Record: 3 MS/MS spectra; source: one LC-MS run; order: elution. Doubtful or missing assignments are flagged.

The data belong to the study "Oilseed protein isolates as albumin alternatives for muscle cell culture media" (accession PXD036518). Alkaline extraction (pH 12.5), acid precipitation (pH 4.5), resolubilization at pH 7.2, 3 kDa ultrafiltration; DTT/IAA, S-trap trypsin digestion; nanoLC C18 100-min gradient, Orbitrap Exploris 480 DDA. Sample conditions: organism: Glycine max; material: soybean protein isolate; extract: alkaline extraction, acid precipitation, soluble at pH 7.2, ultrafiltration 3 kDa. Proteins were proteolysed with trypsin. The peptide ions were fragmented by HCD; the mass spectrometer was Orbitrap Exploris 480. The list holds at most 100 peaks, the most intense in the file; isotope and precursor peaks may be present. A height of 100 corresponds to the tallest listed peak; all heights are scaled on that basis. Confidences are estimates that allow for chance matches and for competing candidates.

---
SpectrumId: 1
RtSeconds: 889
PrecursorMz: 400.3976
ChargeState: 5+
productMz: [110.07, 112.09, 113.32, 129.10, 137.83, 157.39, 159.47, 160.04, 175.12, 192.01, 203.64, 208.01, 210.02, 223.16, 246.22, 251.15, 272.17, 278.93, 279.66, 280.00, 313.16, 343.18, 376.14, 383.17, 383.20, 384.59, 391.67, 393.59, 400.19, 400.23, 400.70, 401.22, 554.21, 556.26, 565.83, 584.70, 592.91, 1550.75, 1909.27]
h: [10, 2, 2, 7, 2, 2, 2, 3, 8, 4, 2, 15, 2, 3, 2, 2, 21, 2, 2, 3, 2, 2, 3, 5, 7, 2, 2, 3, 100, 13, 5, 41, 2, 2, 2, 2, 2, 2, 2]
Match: not identified

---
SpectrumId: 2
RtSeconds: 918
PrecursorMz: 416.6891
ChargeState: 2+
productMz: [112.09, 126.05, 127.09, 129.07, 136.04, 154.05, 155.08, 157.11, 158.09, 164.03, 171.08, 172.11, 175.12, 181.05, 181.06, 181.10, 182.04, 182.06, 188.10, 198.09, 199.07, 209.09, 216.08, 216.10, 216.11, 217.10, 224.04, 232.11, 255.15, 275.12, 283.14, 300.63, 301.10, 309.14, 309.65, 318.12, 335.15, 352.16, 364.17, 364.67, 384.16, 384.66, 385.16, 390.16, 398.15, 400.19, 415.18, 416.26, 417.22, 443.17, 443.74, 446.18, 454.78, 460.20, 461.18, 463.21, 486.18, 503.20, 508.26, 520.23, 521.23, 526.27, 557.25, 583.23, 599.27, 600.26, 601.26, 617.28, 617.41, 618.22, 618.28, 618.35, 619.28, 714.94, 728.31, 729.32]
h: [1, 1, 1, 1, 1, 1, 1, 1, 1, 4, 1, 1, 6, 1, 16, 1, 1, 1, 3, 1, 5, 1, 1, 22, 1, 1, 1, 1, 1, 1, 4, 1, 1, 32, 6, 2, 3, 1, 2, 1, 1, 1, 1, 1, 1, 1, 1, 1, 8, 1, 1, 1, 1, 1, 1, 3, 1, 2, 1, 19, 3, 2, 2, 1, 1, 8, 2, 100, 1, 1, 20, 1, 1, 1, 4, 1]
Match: SQPGQC[Carbamidomethyl]R (prob. 95%)
Formula: C31H53N13O12S | Calculated monoisotopic mass: 831.3657 Da | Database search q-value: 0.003
Fragment assignments:
mz,ion
175.12,y1
335.15,y2
463.21,y3
520.23,y4
617.28,y5
309.14,y5++
216.10,b2
157.11,y1-H2O
158.09,y1-NH3
318.12,y2-NH3
446.18,y3-NH3
503.20,y4-NH3
600.26,y5-NH3
300.63,y5-NH3++
728.31,y6-NH3
198.09,b2-H2O
199.07,b2-NH3
352.16,b4-H2O
188.10,a2
127.09,internal-PG-CO
155.08,internal-PG
283.14,internal-QPG
443.17,internal-PGQC[Carbamidomethyl]
112.09,imm(R-NH3)
217.10,b2 isotope
309.65,y5++ isotope
521.23,y4 isotope
601.26,y5-NH3 isotope
618.28,y5 isotope
619.28,y5 2nd isotope
729.32,y6-NH3 isotope

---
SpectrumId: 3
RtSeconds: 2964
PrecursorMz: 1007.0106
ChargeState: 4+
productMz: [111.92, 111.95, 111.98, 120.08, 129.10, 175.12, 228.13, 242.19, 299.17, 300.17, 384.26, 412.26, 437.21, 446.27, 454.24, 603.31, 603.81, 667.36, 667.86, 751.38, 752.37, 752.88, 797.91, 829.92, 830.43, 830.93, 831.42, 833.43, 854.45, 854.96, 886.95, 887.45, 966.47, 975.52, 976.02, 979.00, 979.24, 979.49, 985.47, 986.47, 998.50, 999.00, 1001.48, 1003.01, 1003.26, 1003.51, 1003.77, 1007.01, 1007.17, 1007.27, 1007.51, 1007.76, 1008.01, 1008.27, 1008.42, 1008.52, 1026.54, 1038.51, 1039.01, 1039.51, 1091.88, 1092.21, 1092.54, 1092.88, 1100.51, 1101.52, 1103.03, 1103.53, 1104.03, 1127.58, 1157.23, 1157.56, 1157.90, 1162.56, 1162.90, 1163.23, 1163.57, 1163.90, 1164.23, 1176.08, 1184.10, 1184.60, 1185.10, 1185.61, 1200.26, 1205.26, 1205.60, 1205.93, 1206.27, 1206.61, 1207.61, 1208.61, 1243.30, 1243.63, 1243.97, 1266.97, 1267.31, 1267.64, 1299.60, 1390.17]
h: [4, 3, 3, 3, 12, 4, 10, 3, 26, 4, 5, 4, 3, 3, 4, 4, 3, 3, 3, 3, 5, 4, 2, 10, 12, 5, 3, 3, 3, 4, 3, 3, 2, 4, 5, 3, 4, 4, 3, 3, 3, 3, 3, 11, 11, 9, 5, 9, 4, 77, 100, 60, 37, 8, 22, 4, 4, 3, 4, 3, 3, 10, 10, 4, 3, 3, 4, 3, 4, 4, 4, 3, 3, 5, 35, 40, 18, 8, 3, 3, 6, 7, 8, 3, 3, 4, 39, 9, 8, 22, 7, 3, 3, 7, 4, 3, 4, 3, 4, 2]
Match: no peptide assigned